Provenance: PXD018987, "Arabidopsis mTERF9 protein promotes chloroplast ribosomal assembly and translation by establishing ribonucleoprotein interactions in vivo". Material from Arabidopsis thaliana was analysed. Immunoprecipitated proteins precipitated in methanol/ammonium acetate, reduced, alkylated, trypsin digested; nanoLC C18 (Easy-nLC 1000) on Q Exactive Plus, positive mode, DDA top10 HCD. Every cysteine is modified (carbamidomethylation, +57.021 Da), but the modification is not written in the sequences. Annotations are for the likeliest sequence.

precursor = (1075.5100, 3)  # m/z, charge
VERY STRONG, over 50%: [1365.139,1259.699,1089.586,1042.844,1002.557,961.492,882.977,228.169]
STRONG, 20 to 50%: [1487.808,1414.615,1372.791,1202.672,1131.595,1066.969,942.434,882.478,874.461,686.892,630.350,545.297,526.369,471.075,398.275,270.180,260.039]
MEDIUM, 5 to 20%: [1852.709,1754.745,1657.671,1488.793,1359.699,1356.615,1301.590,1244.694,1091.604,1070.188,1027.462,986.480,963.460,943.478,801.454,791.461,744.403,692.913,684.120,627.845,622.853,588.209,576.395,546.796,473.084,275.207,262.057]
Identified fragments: none made
Peptide candidates: no confident match
Precursor neutral mass: 3223.508 Da